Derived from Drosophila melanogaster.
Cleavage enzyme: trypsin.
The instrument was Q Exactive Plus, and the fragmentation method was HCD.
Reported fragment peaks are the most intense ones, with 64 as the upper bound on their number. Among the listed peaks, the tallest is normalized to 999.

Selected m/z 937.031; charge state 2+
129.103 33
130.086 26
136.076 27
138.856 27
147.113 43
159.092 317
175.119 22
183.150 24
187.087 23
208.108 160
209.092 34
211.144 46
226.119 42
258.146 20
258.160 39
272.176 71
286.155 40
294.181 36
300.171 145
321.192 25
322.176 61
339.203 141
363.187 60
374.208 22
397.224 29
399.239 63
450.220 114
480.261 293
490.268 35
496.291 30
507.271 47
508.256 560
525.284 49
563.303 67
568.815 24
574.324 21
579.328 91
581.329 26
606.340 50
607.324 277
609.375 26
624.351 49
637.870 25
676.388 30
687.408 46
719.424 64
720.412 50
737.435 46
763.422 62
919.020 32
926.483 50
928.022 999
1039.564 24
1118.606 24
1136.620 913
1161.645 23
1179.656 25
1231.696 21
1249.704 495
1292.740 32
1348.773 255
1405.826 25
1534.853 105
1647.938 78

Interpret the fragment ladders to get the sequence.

Neutral precursor mass: 1872.047 Da, from m/z 937.031 at charge 2+.

y series, C-terminal end first, starting from the mass of water plus a proton (19.018):
y1 147.113: +128.095 = K
y3 363.187: +216.074 = possibly D + T, or E + S
y4 450.220: +87.033 = S
y5 563.303: +113.083 = L/I
y6 676.388: +113.085 = L/I
y7 763.422: +87.034 = S
y8 926.483: +163.061 = Y
y9 1039.564: +113.081 = L/I
y10 1136.620: +97.056 = P
y11 1249.704: +113.084 = L/I
y12 1348.773: +99.069 = V
y13 1534.853: +186.080 = W
y14 1647.938: +113.085 = L/I
End of the y ladder to MH+: 225.12 = possibly P + Q

Start at 1.007 (a proton) and follow the b series from the N-terminus:
b2 226.119: +225.112 = possibly P + Q
b3 339.203: +113.084 = L/I
b4 525.284: +186.081 = W
b5 624.351: +99.067 = V
b6 737.435: +113.084 = L/I

Putting the steps together: [225.112 Da]LWVLPLYSLLS[216.074 Da]K. This is not a full sequence. L = Leu or Ile.

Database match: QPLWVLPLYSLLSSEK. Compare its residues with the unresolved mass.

QP weighs 225.111, for the gap of 225.112.
SE weighs 216.075, for the gap of 216.074.
Total: 1872.040 Da calculated, 1872.047 Da from the precursor.

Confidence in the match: 99%
Peak annotations: y1-H2O = 129.103, y1-NH3 = 130.086, imm(Y) = 136.076, y1 = 147.113, imm(W) = 159.092, int(PL-CO) = 183.150, b2-H2O = 208.108, b2-NH3 = 209.092, int(PL) = 211.144, b2 = 226.119, y2-H2O = 258.146, int(WV-CO) = 258.160, int(LW-CO) = 272.176, int(WV) = 286.155, int(LW) = 300.171, b3-H2O = 321.192, b3-NH3 = 322.176, b3 = 339.203, y3 = 363.187, int(PLY) = 374.208, int(PLW) = 397.224, int(LWV) = 399.239, y4 = 450.220, int(PLWV) = 496.291, b4-H2O = 507.271, b4-NH3 = 508.256, b4 = 525.284, y5 = 563.303, y10²⁺ = 568.815, int(PLYSL) = 574.324, b5-H2O = 606.340, b5-NH3 = 607.324, int(PLWVL) = 609.375, b5 = 624.351, y6 = 676.388, int(PLYSLL) = 687.408, b6-H2O = 719.424, b6-NH3 = 720.412, b6 = 737.435, y7 = 763.422, y8 = 926.483, p-H2O²⁺ = 928.022, y9 = 1039.564, y10-H2O = 1118.606, y10 = 1136.620, b10-H2O = 1179.656, y11-H2O = 1231.696, y11 = 1249.704, b11-H2O = 1292.740, y12 = 1348.773, b12-H2O = 1405.826, y13 = 1534.853, y14 = 1647.938